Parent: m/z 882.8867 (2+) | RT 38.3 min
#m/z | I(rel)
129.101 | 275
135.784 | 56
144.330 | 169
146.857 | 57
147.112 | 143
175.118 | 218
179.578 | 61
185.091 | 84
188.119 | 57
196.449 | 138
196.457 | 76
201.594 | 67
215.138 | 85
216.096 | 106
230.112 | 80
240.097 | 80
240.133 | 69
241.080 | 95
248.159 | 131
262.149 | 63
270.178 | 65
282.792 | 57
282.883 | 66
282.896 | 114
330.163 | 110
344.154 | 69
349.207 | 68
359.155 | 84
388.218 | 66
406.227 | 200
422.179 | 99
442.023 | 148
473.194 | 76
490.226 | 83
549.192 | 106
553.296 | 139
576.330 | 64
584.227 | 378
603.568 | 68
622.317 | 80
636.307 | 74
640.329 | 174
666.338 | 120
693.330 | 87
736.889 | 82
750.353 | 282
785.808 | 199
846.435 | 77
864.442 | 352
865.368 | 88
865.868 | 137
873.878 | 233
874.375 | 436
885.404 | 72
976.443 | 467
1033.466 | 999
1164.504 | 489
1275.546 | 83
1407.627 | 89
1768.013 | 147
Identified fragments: 175.118: y1, 262.149: y2, 422.179: y3, 636.307: y5, 693.330: y6, 750.353: y7, 976.443: y9, 1033.466: y10, 1164.504: y11, 359.155: b3, 473.194: b4, 1275.546: y12-NH3, 240.097: b2-H2O, 241.080: b2-NH3, 584.227: b5-NH3, 230.112: a2, 873.878: parent-H2O++, 215.138: int. TL, 216.096: int. TN, 344.154: int. TNQ, 874.375: parent-H2O++ isotope
Ranking: {"QETNQMGPEGGTLC[+57.0215]SR": 0.99}
Elemental formula: C68H113N23O28S2; Monoisotopic mass: 1763.7567 Da; Precursor error: +1.2 ppm; Backbone bonds with an ion: 11 of 15; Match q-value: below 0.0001; Source protein: Ankyrin 3 (ANK3, A0A671XW42); Residues: 1035-1050; Protein's organism: Sparus aurata; Precursor neutral mass: 1763.759 Da; Residues the ladder does not order: Q1-T3, P8-E9, T12-L13

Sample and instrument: Sample from Sparus aurata. For digestion, trypsin was used. For these measurements the instrument was Q Exactive.